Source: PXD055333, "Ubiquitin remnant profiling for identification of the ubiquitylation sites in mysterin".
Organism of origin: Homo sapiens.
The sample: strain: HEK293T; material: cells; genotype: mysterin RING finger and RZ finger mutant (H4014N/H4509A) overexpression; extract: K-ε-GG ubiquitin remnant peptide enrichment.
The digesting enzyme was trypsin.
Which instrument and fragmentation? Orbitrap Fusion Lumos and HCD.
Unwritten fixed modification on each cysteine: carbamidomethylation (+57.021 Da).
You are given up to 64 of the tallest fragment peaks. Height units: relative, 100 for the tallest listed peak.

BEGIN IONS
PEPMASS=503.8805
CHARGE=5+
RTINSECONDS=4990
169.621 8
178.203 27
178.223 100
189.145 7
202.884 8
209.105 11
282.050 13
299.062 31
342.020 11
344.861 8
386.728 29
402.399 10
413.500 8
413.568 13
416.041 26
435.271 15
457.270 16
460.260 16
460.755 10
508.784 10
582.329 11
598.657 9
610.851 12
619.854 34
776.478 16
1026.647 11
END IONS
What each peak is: 776.478 = y5+, 457.270 = y6++, 619.854 = y9++, 413.568 = y9+++, 209.105 = b2+, 435.271 = b4+, 386.728 = b7++, 460.260 = b8++, 508.784 = b9++, 582.329 = b10++, 610.851 = y9-H2O++
Top hit: HAIISLHFPFNPDLHK[GG]VFIR, 90%
Chemical formula: C120H179N33O27 | Monoisotopic mass: 2514.3648 Da | Explained intensity: 39% | Backbone bonds with an ion: 9 of 19 | From protein: E3 ubiquitin-protein ligase RNF213 (RNF213, Q63HN8) | Location: 384-403 | Organism: Homo sapiens | Precursor neutral mass: 2514.366 Da | Residues whose order the peaks leave open: H1-A2, S5-H7, P12-L14, K16-R20